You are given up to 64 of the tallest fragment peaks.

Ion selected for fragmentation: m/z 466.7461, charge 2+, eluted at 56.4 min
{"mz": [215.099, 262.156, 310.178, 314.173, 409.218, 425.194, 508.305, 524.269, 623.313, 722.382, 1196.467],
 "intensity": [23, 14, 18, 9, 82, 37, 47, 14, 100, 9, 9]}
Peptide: [-17.0265]-QVVDVFSR (firm)
Molecular formula: C42H65N11O13
Calculated monoisotopic mass: 931.4763 Da
Backbone bonds with an ion: 3 of 7
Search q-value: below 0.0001
Species: Mus musculus
Precursor neutral mass: 931.478 Da
Residues the ladder does not order: Q1-V2, D4-V5, F6-R8
Annotated peaks: 409.218 is y3+ +FSR; 623.313 is y5+ +DV; 722.382 is y6+ +V; 310.178 is b3+ +[-17.0265]-QVV; 524.269 is b5+ +DV; 314.173 is internal-VVD

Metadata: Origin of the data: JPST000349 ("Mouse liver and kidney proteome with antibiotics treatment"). Sample: Mus musculus. Digestion enzyme: trypsin. Instrument used: TripleTOF 5600.